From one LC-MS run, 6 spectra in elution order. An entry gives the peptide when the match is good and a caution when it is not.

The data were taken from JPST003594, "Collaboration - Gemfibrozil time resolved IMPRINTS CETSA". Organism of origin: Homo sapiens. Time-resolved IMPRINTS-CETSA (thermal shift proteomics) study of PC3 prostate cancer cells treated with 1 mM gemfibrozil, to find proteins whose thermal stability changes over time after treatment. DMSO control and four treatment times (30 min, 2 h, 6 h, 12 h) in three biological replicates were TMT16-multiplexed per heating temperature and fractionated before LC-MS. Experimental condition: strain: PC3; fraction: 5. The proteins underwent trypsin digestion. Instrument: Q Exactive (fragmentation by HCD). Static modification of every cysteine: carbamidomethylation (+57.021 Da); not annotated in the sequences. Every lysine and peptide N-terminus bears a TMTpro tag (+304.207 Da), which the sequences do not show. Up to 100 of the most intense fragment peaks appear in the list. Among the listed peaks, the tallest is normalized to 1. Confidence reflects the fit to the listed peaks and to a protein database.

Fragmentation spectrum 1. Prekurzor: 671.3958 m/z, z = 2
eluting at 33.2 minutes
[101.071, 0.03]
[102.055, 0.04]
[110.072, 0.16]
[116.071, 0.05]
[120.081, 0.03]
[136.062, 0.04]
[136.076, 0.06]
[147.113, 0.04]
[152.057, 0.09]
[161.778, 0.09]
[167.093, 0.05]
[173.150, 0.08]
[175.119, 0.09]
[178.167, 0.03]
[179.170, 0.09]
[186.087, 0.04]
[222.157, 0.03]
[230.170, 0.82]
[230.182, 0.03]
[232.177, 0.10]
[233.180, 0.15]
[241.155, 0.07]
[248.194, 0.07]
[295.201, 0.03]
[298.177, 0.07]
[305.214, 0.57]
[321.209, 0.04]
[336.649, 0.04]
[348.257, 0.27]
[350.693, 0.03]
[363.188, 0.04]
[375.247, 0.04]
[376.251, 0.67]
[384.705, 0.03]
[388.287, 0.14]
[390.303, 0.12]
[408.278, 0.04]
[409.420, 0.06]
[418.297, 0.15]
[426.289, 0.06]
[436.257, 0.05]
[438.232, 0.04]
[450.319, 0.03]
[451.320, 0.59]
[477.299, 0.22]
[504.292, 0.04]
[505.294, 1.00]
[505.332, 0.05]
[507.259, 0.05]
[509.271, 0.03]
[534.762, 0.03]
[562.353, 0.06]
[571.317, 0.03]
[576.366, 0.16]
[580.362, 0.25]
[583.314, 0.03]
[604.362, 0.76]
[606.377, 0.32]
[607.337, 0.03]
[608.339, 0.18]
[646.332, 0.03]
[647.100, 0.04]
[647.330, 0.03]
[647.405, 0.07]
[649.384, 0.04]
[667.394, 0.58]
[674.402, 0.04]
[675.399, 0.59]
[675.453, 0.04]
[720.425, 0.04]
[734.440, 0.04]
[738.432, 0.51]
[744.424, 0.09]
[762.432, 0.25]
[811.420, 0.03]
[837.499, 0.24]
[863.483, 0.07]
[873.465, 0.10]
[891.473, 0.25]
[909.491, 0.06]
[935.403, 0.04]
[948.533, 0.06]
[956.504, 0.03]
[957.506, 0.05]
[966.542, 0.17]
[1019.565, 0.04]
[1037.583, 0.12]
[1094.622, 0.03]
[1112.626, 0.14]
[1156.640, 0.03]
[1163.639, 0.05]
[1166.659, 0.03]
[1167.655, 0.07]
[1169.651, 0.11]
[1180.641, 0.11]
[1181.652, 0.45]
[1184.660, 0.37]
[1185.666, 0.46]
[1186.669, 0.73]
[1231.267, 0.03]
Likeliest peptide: AEVASEK - 99%
Mods: only the fixed ones
Calculated monoisotopic mass: 1340.7797 Da
Mass error: -2.0 ppm
Fragment annotation: 102.055 immonium E; 305.214 cleaved tag; 348.257 a1; 376.251 b1; 451.320 y1; 477.299 a2; 505.294 b2; 562.353 y2-H2O; 576.366 a3; 580.362 y2; 604.362 b3; 647.405 a4; 649.384 y3-H2O; 667.394 y3; 675.399 b4; 720.425 y4-H2O; 734.440 a5; 738.432 y4; 744.424 b5-H2O; 762.432 b5; 837.499 y5; 863.483 a6; 873.465 b6-H2O; 891.473 b6; 948.533 y6-H2O; 966.542 y6

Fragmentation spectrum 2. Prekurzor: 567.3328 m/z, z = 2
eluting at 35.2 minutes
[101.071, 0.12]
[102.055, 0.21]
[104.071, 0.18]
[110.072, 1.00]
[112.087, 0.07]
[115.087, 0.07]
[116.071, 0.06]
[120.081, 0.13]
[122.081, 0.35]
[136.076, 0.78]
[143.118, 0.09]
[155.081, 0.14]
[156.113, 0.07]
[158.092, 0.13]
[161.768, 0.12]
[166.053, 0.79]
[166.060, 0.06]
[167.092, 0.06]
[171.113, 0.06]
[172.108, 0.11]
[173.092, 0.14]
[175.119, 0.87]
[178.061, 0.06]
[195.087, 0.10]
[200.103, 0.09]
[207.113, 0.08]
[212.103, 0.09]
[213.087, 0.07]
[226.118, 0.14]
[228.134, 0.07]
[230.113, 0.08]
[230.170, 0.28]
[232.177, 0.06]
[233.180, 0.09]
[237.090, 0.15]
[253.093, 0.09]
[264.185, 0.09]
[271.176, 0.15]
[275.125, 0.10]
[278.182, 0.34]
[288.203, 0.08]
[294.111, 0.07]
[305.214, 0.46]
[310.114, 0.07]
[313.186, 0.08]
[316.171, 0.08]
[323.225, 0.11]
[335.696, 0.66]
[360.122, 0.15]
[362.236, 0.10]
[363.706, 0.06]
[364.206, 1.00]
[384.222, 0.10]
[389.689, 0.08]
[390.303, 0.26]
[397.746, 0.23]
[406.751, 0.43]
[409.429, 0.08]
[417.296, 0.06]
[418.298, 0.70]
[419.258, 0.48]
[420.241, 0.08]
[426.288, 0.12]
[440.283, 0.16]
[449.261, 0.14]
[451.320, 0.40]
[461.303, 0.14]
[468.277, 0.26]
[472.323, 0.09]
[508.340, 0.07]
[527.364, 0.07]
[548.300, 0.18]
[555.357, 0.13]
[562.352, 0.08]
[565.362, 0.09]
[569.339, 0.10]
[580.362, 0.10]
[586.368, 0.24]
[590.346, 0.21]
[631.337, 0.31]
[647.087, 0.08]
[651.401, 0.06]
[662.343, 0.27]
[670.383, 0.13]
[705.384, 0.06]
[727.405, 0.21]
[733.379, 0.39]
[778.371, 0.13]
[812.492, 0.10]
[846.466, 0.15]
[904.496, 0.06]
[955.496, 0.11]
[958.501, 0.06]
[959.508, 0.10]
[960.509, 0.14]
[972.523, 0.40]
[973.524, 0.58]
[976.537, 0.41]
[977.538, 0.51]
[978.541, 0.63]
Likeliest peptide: NENALLR - 80%; alternatively none of these - 20%
Fragment annotation: 102.055 immonium E; 112.087 immonium R-NH3; 158.092 y1-NH3; 175.119 y1; 271.176 y2-NH3; 288.203 y2; 305.214 cleaved tag; 419.258 b1; 472.323 y4; 548.300 b2; 569.339 y5-NH3; 586.368 y5; 662.343 b3; 705.384 a4; 733.379 b4; 846.466 b5

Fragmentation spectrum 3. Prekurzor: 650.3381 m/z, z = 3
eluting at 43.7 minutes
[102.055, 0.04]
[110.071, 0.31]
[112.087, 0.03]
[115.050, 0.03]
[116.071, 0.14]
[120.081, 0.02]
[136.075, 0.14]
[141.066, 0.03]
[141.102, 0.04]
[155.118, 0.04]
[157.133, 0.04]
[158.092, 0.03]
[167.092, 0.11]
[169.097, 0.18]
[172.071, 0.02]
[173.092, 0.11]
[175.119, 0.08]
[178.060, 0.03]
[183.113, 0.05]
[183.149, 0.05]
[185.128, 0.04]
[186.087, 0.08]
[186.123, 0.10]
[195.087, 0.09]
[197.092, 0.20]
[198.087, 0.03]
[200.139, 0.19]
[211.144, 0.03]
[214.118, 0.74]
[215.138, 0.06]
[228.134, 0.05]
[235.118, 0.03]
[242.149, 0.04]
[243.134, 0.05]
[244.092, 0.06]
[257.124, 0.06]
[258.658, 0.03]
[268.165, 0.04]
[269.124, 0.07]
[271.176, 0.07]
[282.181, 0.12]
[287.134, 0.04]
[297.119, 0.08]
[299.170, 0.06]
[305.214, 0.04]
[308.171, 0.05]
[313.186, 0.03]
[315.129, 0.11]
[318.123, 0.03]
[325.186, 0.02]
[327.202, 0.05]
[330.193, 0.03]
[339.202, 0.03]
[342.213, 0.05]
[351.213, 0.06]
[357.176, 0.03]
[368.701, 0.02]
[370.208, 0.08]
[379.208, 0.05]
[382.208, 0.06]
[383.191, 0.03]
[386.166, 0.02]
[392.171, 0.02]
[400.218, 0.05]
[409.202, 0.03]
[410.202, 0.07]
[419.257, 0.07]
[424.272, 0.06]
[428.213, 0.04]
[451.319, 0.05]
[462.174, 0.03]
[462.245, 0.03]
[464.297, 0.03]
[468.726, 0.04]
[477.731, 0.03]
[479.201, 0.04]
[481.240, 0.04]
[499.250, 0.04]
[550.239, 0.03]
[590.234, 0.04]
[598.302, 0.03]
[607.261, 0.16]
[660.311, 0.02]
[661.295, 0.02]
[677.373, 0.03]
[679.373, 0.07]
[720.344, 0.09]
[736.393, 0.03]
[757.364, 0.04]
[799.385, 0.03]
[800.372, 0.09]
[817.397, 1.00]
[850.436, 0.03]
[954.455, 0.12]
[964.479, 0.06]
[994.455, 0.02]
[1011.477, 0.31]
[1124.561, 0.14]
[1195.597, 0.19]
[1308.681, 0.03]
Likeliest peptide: no reliable match

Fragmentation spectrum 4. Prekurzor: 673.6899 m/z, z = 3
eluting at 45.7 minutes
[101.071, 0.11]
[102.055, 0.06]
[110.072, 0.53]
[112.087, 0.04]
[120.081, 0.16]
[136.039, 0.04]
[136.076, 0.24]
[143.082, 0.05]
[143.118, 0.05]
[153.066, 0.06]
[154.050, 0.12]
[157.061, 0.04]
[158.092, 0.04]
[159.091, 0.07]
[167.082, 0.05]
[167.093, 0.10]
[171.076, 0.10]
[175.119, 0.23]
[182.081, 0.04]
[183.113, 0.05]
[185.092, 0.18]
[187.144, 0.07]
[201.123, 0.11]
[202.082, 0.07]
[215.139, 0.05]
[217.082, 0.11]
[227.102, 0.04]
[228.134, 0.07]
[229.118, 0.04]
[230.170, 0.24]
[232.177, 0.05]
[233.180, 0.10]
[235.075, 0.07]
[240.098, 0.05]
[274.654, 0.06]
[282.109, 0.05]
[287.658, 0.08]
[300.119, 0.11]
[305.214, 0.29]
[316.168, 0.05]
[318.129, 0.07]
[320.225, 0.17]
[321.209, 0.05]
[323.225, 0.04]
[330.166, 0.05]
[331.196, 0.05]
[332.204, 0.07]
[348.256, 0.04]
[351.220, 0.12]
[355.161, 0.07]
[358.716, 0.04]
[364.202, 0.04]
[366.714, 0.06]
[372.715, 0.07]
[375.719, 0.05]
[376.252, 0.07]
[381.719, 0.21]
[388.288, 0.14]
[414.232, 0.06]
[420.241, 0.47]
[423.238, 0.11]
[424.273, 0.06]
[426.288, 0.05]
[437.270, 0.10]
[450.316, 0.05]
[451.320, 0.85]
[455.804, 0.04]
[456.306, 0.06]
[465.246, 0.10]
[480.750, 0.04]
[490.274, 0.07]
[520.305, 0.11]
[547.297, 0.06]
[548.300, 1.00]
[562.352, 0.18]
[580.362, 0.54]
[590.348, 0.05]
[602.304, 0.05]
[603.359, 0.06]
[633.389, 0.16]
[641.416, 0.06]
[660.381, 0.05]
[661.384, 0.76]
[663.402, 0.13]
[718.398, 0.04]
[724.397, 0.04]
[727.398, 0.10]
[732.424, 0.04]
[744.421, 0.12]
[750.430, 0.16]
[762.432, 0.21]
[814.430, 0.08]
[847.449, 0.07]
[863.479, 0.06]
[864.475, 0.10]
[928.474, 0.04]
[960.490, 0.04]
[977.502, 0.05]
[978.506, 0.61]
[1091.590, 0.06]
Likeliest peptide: DQLTTDLNSM[Oxidation]EK - 99%
Mods: oxidation on M10
Calculated monoisotopic mass: 2018.0487 Da
Mass error: -0.4 ppm
Fragment annotation: 101.071 immonium Q; 102.055 immonium E; 187.144 internal LT-CO; 201.123 internal DL-CO; 202.082 internal NS; 215.139 internal LT; 217.082 internal TD; 228.134 internal LN; 229.118 internal DL; 235.075 internal SM[Oxidation]; 300.119 internal TTD-H2O; 305.214 cleaved tag; 318.129 internal TTD; 330.166 internal TDL; 332.204 y3-CH4SO++; 364.202 y3++; 420.241 b1; 451.320 y1; 520.305 a2; 548.300 b2; 562.352 y2-H2O; 580.362 y2; 633.389 a3; 661.384 b3; 663.402 y3-CH4SO; 727.398 y3; 744.421 b4-H2O; 750.430 y4-CH4SO; 762.432 b4; 814.430 y4; 863.479 b5; 864.475 y5-CH4SO; 928.474 y5; 960.490 b6-H2O; 978.506 b6; 1091.590 b7

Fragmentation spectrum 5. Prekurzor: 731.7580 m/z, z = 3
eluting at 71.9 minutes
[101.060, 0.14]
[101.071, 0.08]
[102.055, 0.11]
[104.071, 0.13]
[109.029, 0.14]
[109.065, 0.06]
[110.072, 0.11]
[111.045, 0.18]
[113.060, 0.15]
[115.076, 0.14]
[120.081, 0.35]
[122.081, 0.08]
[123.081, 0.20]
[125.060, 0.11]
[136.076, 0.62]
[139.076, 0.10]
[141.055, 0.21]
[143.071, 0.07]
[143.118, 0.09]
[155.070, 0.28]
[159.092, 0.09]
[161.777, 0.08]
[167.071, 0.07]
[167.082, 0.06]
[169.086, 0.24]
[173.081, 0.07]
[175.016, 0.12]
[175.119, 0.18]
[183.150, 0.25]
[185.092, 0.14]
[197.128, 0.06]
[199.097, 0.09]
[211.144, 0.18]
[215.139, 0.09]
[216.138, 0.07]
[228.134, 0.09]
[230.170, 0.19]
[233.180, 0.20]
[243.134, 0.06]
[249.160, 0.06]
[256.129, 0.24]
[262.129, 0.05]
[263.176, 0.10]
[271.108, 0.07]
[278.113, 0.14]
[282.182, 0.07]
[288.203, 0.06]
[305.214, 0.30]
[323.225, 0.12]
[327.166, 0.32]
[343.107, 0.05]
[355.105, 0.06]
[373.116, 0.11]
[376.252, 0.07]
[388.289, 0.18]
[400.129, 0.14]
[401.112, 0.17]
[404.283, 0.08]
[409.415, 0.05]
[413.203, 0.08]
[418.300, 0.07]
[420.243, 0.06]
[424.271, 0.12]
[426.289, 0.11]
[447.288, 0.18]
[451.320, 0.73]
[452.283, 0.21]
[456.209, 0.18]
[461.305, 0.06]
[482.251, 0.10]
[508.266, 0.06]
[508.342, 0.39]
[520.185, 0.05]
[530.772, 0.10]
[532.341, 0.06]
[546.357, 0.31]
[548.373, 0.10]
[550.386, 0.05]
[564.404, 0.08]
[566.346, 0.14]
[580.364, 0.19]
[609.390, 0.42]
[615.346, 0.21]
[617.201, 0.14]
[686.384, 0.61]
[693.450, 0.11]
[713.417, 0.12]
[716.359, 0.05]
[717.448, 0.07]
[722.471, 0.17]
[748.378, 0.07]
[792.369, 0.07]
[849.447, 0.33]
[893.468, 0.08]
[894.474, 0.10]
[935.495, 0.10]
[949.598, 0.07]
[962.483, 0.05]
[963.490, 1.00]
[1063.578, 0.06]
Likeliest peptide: FYAYNPLAGGLLTGK - 98%
Mods: only the fixed ones
Calculated monoisotopic mass: 2192.2491 Da
Mass error: +1.4 ppm
Fragment annotation: 120.081 immonium F; 136.076 immonium Y; 228.134 internal GGL; 282.182 internal PLA; 305.214 cleaved tag; 451.320 y1; 452.283 b1; 508.342 y2; 609.390 y3; 615.346 b2; 686.384 b3; 722.471 y4; 849.447 b4; 935.495 a5; 949.598 y7; 963.490 b5

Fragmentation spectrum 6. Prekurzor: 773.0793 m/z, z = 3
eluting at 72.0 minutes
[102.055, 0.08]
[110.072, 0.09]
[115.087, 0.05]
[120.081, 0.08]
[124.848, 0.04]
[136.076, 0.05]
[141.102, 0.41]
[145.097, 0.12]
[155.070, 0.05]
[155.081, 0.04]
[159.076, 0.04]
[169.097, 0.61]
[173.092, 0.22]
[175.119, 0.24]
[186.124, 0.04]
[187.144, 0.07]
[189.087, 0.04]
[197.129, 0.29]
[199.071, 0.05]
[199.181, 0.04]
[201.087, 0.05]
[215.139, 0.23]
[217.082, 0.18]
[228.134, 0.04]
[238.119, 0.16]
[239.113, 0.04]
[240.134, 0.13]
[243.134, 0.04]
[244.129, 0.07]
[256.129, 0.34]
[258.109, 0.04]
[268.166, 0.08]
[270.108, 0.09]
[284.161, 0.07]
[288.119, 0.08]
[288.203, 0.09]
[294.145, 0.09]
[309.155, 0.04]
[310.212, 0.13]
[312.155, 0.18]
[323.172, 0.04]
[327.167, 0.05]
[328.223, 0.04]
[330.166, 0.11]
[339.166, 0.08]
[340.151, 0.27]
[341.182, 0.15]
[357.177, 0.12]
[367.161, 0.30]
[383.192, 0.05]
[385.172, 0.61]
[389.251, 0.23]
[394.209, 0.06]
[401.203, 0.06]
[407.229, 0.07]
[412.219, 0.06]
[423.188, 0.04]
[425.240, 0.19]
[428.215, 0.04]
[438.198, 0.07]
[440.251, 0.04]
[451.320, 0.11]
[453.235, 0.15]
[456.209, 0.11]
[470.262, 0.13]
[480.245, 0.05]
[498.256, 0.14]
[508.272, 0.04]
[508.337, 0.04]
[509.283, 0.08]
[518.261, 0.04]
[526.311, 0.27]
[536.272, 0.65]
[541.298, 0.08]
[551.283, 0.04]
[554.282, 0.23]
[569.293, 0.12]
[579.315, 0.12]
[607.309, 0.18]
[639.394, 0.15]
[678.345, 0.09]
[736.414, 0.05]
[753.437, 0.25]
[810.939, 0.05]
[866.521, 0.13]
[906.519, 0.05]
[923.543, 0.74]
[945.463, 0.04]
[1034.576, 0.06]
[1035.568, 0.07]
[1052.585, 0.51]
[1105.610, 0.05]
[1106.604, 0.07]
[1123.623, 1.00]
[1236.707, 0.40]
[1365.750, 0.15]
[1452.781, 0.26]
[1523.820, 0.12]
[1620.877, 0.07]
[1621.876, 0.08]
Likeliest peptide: not identified